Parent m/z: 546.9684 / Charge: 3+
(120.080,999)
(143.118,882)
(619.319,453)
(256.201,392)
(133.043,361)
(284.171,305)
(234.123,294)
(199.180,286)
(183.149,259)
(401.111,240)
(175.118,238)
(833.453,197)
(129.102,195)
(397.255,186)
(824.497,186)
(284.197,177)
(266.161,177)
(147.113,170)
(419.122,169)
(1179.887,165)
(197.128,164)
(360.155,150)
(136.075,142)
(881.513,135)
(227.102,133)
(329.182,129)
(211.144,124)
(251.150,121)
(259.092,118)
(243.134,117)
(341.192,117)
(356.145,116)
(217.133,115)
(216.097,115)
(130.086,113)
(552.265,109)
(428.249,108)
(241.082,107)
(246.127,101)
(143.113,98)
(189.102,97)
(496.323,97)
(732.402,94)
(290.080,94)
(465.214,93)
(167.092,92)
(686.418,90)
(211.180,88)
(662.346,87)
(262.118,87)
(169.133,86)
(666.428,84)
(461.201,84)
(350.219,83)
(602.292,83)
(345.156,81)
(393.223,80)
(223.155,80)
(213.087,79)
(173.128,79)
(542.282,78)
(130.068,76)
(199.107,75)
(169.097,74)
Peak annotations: 147.11 [y1 +K], 284.17 [y2 +H], 397.26 [y3 +L], 496.32 [y4 +V], 824.50 [y7 +SQI], 284.20 [b2 +[Carbamidomethyl]-LI], 542.28 [b4 +EE], 129.10 [y1-H2O], 130.09 [y1-NH3], 266.16 [y2-H2O], 143.12 [a1], 256.20 [a2], 329.18 [internal ISQ], 350.22 [internal VLH], 401.11 [internal EEC[Carbamidomethyl]-H2O], 419.12 [internal EEC[Carbamidomethyl]], 428.25 [internal SQIV], 133.04 [imm. C(cam)]
Assignment: [Carbamidomethyl]-LIEEC[Carbamidomethyl]ISQIVLHK
Reliability: likely, 70%
Could also be: other [unlikely, 30%]
Neutral mass: 1637.883 Da

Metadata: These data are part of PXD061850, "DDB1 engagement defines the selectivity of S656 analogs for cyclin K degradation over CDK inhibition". Origin (species): Homo sapiens. OCI-AML5 cells treated with DMSO or 8 µM S656 for 5 h, lysed in Triton X-100 buffer, trypsin digested; Q Exactive HF with FAIMS stepping six compensation voltages, m/z 540-661 window; PEAKS X Pro and DEP analysis. Conditions of this sample: strain: OCI-AML5; material: cells. Digested with trypsin. Spectra were acquired by HCD fragmentation; the instrument was Q Exactive HF.